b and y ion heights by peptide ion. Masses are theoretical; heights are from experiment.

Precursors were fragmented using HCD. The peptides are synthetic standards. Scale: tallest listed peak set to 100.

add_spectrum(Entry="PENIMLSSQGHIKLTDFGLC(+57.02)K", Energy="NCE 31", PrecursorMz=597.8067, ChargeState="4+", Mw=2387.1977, data={147.113: (38.7, "y1"), 227.103: (38.6, "b2"), 307.143: (40.5, "y2"), 341.146: (60.9, "b3"), 454.230: (73.8, "b4"), 477.242: (29.4, "y8++"), 477.249: (29.4, "y4"), 535.280: (14.6, "y14+++"), 564.291: (7.7, "y15+++"), 585.270: (58.5, "b5"), 624.317: (52.1, "y5"), 666.361: (6.3, "y11++"), 694.871: (38.8, "y12++"), 698.354: (15.5, "b6"), 739.344: (21.0, "y6"), 758.901: (22.6, "y13++"), 802.417: (37.6, "y14++"), 840.392: (28.2, "y7"), 845.933: (100.0, "y15++"), 902.475: (51.0, "y16++"), 953.476: (16.4, "y8"), 967.995: (27.4, "y17++"), 1081.558: (23.4, "y19++"), 1081.571: (23.4, "y9")})

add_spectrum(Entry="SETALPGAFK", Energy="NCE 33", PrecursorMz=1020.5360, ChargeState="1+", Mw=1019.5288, data={147.113: (1.8, "y1"), 217.082: (4.5, "b2"), 294.181: (8.5, "y2"), 318.130: (9.4, "b3"), 365.218: (4.4, "y3"), 389.167: (14.7, "b4"), 422.240: (4.7, "y4"), 502.251: (4.2, "b5"), 519.293: (100.0, "y5"), 632.377: (9.5, "y6"), 703.414: (1.6, "y7"), 727.362: (2.3, "b8"), 804.461: (2.4, "y8"), 874.430: (0.8, "b9")})

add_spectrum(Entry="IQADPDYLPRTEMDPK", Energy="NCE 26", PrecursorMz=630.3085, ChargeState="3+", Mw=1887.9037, data={147.113: (14.5, "y1"), 242.150: (46.9, "b2"), 244.166: (81.0, "y2"), 313.187: (8.5, "b3"), 428.214: (4.6, "b4"), 625.316: (9.6, "y10++"), 731.356: (48.9, "y12++"), 788.869: (15.8, "y13++"), 823.380: (13.1, "b14++"), 824.388: (100.0, "y14++"), 888.417: (19.0, "y15++")})

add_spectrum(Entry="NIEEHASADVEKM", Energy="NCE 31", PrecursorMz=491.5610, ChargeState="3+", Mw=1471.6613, data={150.058: (50.9, "y1"), 228.134: (43.7, "b2"), 278.153: (71.7, "y2"), 407.196: (35.1, "y3"), 494.232: (46.3, "y9++"), 506.264: (37.7, "y4"), 558.753: (29.7, "y10++"), 621.291: (32.6, "y5"), 623.274: (100.0, "y11++"), 679.816: (24.7, "y12++"), 692.328: (27.6, "y6"), 779.360: (35.7, "y7"), 850.398: (32.9, "y8"), 967.412: (9.0, "b9")})

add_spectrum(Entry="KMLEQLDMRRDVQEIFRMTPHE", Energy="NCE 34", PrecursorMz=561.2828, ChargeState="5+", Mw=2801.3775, data={148.060: (100.0, "y1"), 285.119: (18.8, "y2"), 382.172: (15.9, "y3"), 515.761: (7.1, "y8++"), 580.282: (7.8, "y9++"), 648.989: (24.0, "y15+++"), 687.332: (8.9, "y16+++"), 693.845: (12.4, "y11++"), 810.727: (28.6, "y19+++"), 858.439: (10.4, "b7")})

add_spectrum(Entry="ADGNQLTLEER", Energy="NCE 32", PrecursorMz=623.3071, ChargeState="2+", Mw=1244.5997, data={175.119: (13.4, "y1"), 187.071: (15.6, "b2"), 244.093: (5.7, "b3"), 304.162: (28.1, "y2"), 324.172: (0.7, "y5++"), 358.136: (13.2, "b4"), 380.714: (0.2, "y6++"), 433.204: (26.5, "y3"), 444.743: (0.7, "y7++"), 486.194: (8.0, "b5"), 501.764: (0.5, "y8++"), 530.275: (0.4, "y9++"), 546.288: (33.4, "y4"), 599.278: (2.1, "b6"), 647.336: (100.0, "y5"), 700.326: (0.5, "b7"), 760.420: (60.0, "y6"), 813.410: (0.2, "b8"), 888.479: (20.2, "y7"), 1002.521: (3.2, "y8"), 1059.543: (9.3, "y9"), 1174.570: (1.3, "y10")})

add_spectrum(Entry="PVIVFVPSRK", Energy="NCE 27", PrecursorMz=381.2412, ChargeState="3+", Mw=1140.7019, data={147.113: (8.4, "y1"), 197.128: (14.4, "b2"), 244.153: (29.5, "y4++"), 293.687: (0.7, "y5++"), 310.213: (21.3, "b3"), 390.246: (8.3, "y3"), 409.281: (30.4, "b4"), 473.298: (0.9, "y8++"), 487.299: (100.0, "y4"), 522.832: (1.7, "y9++"), 556.349: (23.3, "b5"), 586.367: (3.2, "y5"), 733.436: (7.2, "y6"), 832.504: (2.4, "y7")})